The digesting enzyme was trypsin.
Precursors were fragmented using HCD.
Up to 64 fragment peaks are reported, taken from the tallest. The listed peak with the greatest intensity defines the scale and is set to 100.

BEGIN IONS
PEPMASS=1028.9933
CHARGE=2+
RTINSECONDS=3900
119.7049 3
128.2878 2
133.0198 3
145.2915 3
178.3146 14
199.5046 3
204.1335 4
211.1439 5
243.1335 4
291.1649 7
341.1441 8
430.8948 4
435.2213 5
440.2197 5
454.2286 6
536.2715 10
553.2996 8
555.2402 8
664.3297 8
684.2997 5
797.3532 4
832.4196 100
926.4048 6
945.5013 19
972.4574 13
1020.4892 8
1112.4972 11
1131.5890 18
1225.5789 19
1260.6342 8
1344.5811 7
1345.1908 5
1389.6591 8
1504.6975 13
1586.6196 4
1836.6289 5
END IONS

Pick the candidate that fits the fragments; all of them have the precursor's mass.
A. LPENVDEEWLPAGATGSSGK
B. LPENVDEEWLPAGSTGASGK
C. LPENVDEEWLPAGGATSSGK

The answer is A.

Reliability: 99%
Fragment assignments: 204.1335: y2+, 211.1439: b2+, 291.1649: y3+, 341.1441: PEN internal, 435.2213: y5+, 454.2286: b4+, 536.2715: y6+, 553.2996: b5+, 555.2402: PENVD internal, 664.3297: y8+, 797.3532: b7+, 832.4196: y10+, 926.4048: b8+, 945.5013: y11+, 972.4574: y19++, 1020.4892: prec-NH3++, 1112.4972: b9+, 1131.5890: y12+, 1225.5789: b10+, 1260.6342: y13+, 1389.6591: y14+, 1504.6975: y15+